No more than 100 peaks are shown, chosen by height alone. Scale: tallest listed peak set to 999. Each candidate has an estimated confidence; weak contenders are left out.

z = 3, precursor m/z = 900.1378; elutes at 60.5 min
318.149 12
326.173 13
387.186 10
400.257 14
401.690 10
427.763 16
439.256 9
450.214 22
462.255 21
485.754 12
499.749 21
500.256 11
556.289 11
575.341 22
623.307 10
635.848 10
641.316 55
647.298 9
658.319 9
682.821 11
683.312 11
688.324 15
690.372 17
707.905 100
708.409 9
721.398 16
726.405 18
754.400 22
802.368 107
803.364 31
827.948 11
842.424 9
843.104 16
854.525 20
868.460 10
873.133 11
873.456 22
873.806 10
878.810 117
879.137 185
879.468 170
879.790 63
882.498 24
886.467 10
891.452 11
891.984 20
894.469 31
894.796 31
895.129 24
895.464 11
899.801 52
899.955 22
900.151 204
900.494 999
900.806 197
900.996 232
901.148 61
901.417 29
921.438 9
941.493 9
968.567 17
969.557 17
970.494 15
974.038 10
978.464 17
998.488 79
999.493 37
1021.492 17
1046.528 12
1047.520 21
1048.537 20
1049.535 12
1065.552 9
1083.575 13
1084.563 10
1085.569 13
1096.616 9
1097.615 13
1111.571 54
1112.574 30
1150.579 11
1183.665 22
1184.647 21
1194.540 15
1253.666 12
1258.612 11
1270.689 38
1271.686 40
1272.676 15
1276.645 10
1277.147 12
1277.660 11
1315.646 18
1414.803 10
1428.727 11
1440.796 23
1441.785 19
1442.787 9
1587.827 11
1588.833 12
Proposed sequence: (+42.01)-STARTENPVIM(+15.99)GLSSQNGQLRGPVK
Confidence: confident
Other contenders: -
Molecular formula: C112H192N36O39S | Precursor mass error: +1.8 ppm | Intensity explained: 33% | Bonds covered: 14 of 24 | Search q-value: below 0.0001 | Protein match: Probable ATP-dependent RNA helicase DDX6 (Ddx6, P54823) | Location: 2-26 | Protein's organism: Mus musculus | Precursor neutral mass: 2697.392 Da
Peak identities: int IM(+15.99)G 318.149 | y4 400.257 | b7++ 401.690 | y8++ 427.763 | b8++ 450.214 | b9++ 499.749 | b10++ 556.289 | y12++ 635.848 | b12++ 658.319 | b6 688.324 | b7 802.368 | y8 854.525 | precursor-CH4SO+++ 878.810 | precursor-CH4SO+++ isotope 879.137 | precursor-CH4SO+++ 2nd isotope 879.468 | y17-NH3++ 891.984 | precursor-NH3+++ 894.469 | precursor-NH3+++ isotope 894.796 | precursor-NH3+++ 2nd isotope 895.129 | precursor-NH3+++ 3rd isotope 895.464 | y9 968.567 | a9 970.494 | b9 998.488 | b9 isotope 999.493 | a10 1083.575 | y10 1096.616 | b10 1111.571 | b10 isotope 1112.574 | y11 1183.665 | y12-NH3 1253.666 | b11 1258.612 | y12 1270.689 | y12 isotope 1271.686 | b24++ 1276.645 | b24++ isotope 1277.147 | b12 1315.646 | b13 1428.727 | y14 1440.796 | y15 1587.827 | y15 isotope 1588.833

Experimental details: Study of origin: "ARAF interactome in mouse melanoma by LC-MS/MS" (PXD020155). Sample source (organism): Mus musculus. Sample conditions: strain: NRAS-mutated mouse melanoma cells; material: cultured melanoma cells; medium: HAM F-12 with 10% fetal bovine serum; extract: anti-ARAF immunoprecipitation, on-bead tryptic digest. Digestion enzyme: trypsin. Spectra were recorded on Q Exactive HF-X using HCD fragmentation.